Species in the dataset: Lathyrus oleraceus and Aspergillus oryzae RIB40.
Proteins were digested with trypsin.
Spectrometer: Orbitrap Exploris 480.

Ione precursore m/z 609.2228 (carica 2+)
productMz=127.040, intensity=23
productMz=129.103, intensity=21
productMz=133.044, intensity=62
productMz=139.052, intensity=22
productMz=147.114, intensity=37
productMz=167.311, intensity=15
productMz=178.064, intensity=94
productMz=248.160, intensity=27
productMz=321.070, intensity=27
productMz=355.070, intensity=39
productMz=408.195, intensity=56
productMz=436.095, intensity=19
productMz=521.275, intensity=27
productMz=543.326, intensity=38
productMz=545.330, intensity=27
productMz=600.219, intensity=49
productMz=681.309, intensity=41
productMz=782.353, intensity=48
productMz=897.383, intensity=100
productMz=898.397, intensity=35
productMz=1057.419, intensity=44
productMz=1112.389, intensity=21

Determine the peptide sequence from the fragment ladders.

The precursor ion (m/z 609.2228, charge 2+) has a neutral mass of 1216.431 Da.

The y series is read from the C-terminus and starts from water plus a proton (19.018):
y1 147.114: +128.096 = K
y2 248.160: +101.046 = T
y3 408.195: +160.035 = C(+57.02)
y4 521.275: +113.080 = L/I
y5 681.309: +160.034 = C(+57.02)
y6 782.353: +101.044 = T
y7 897.383: +115.030 = D
y8 1057.419: +160.036 = C(+57.02)
Subtracting the last y ion from MH+: 160.02 = C(+57.02)

b series, read from the N-terminus, beginning at a proton (1.007):
b2 321.070: +320.063 = maybe C(+57.02) + C(+57.02)
b3 436.095: +115.025 = D

Sequence matched: C[+57.0215]C[+57.0215]DTC[+57.0215]LC[+57.0215]TK (theoretical mass 1216.434 Da). Caveat: nothing in these steps tells L from I.

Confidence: 0.99
Marked peaks:
147.114: y1+
248.160: y2+
408.195: y3+
521.275: y4+
681.309: y5+
782.353: y6+
897.383: y7+
1057.419: y8+
321.070: b2+
436.095: b3+
129.103: y1-H2O+
133.044: a1+
600.219: precursor-H2O++